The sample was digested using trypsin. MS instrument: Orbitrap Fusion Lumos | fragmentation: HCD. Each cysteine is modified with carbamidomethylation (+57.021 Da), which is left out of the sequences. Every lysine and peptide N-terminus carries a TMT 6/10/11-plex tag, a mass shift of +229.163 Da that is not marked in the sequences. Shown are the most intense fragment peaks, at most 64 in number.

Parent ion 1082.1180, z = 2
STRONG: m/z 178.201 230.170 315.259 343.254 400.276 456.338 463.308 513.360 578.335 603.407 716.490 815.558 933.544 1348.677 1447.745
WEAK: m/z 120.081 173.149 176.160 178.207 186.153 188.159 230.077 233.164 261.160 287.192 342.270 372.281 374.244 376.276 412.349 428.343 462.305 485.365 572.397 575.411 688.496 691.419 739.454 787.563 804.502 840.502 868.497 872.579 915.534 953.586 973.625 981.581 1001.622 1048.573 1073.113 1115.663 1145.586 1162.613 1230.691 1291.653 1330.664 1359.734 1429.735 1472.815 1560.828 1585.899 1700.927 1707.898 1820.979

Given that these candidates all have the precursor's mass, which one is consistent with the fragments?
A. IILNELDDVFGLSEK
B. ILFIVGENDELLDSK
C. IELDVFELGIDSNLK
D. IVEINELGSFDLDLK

Option B.

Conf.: confident
Fragment ions: 120.081: imm(F); 230.077: ND internal; 230.170: cleaved tag; 233.164: LF-28 internal; 261.160: LF internal; 315.259: a1; 343.254: b1; 374.244: LFI internal; 376.276: y1; 428.343: a2; 456.338: b2; 463.308: y2; 575.411: a3; 578.335: y3; 603.407: b3; 688.496: a4; 691.419: y4; 716.490: b4; 787.563: a5; 804.502: y5; 815.558: b5; 872.579: b6; 915.534: y6-18; 933.544: y6; 973.625: a7; 1001.622: b7; 1048.573: y7; 1073.113: precursor-18^2; 1115.663: b8; 1145.586: y8-17; 1162.613: y8; 1230.691: b9; 1291.653: y9; 1330.664: y10-18; 1348.677: y10; 1359.734: b10; 1429.735: y11-18; 1447.745: y11; 1472.815: b11; 1560.828: y12; 1585.899: b12; 1700.927: b13; 1707.898: y13; 1820.979: y14